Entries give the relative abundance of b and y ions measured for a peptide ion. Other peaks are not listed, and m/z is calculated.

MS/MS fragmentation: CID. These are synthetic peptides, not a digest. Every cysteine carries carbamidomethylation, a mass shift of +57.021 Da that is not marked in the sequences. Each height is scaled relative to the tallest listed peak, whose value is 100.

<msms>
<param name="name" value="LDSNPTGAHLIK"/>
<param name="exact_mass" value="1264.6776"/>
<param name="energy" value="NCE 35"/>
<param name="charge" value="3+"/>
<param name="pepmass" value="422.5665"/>
<productMz>147.113 229.118 260.197 316.150 319.703 373.281 418.753 430.193 475.775 503.751 510.340 519.291 560.293 576.804 581.377 638.398 739.446 836.499</productMz>
<intensity>1 18 1 2 2 1 2 1 6 1 17 100 2 32 2 13 2 5</intensity>
<assignment>"y1" "b2" "y2" "b3" "y6^2+" "y3" "y8^2+" "b4" "y9^2+" "b10^2+" "y4" "y10^2+" "b11^2+" "y11^2+" "y5" "y6" "y7" "y8"</assignment>
</msms>

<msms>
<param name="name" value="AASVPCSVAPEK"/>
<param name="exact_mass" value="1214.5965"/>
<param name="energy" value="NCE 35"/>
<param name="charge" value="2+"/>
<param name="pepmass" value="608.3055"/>
<productMz>230.114 329.182 373.208 444.245 493.752 537.268 772.366 790.376 843.403 887.429 986.498 1069.498 1073.530</productMz>
<intensity>2 10 14 25 5 4 3 1 6 100 2 1 3</intensity>
<assignment>"b3" "b4" "y3" "y4" "y9^2+" "y10^2+" "b8" "y7" "b9" "y8" "y9" "b11" "y10"</assignment>
</msms>

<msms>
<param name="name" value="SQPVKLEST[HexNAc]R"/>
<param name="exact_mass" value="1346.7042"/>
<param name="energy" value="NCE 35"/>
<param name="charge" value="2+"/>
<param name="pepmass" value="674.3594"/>
<productMz>216.098 412.219 468.753 479.246 540.314 566.278 566.814 653.398 695.321 782.441 808.405 936.500 1035.568 1132.621</productMz>
<intensity>9 5 2 2 2 10 100 6 10 7 24 15 3 37</intensity>
<assignment>"b2" "b4" "y6^2+" "y2" "b5" "y3" "y8^2+" "b6" "y4" "b7" "y5" "y6" "y7" "y8"</assignment>
</msms>

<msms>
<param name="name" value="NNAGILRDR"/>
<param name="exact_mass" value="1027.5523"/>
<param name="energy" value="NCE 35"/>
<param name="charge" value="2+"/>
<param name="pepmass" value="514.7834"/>
<productMz>175.119 229.093 280.169 290.146 300.130 336.711 357.152 365.222 370.214 400.741 446.247 457.762 470.236 559.331 583.320 672.415 729.437 739.421 800.474 854.448 914.517</productMz>
<intensity>36 13 1 7 10 1 29 6 2 21 3 20 8 4 2 4 7 8 3 100 2</intensity>
<assignment>"y1" "b2" "y4^2+" "y2" "b3" "y5^2+" "b4" "y6^2+" "b7^2+" "y7^2+" "y3" "y8^2+" "b5" "y4" "b6" "y5" "y6" "b7" "y7" "b8" "y8"</assignment>
</msms>

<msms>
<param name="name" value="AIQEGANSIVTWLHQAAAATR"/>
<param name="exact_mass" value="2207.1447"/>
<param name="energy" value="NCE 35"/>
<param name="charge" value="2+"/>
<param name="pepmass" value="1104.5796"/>
<productMz>347.204 418.241 442.230 489.278 499.251 560.315 562.802 570.288 613.325 662.860 684.331 688.374 719.402 762.918 771.363 819.939 824.926 825.433 855.458 860.444 883.968 884.447 895.963 931.481 938.517 948.490 967.000 983.516 1012.519 1017.524 1069.061 1084.563 1124.596 1225.644 1270.643 1324.712 1383.727 1437.796 1520.786 1524.828 1638.871 1648.844 1709.908 1719.881 1766.930 1790.918 1861.956 1895.972 1932.993</productMz>
<intensity>4 8 3 10 4 20 1 8 2 4 4 37 2 4 9 8 4 100 8 4 15 30 3 3 73 24 7 15 20 4 12 9 54 100 7 87 8 19 20 20 16 11 4 10 7 9 7 3 4</intensity>
<assignment>"y3" "y4" "b4" "y5" "b5" "y6" "y10^2+" "b6" "y11^2+" "y12^2+" "b7" "y7" "y13^2+" "y14^2+" "b8" "y15^2+" "b15^2+" "y8" "y16^2+" "b16^2+" "y17^2+" "b9" "b17^2+" "b18^2+" "y9" "y18^2+" "b19^2+" "b10" "y19^2+" "b20^2+" "y20^2+" "b11" "y10" "y11" "b12" "y12" "b13" "y13" "b14" "y14" "y15" "b15" "y16" "b16" "y17" "b17" "b18" "y18" "b19"</assignment>
</msms>

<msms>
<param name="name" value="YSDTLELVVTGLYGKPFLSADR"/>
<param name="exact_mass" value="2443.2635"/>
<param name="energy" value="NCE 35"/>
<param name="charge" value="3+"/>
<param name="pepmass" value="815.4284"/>
<productMz>251.103 366.130 403.214 448.215 467.177 495.772 561.299 577.304 580.261 633.846 662.356 708.367 709.304 712.880 762.414 805.420 868.959 921.456 933.515 989.554 990.537 1020.525 1040.078 1097.591 1121.573 1141.107 1153.600 1291.678 1454.741 1639.858</productMz>
<intensity>1 3 4 2 7 2 2 3 8 3 13 1 5 20 31 24 25 9 100 35 13 4 25 63 3 22 3 1 2 1</intensity>
<assignment>"b2" "b3" "y7^2+" "y4" "b4" "y9^2+" "y5" "y10^2+" "b5" "y11^2+" "y12^2+" "y6" "b6" "y13^2+" "y14^2+" "y7" "b16^2+" "b8" "y8" "y18^2+" "y9" "b9" "y19^2+" "y20^2+" "b10" "y21^2+" "y10" "b12" "b13" "b15"</assignment>
</msms>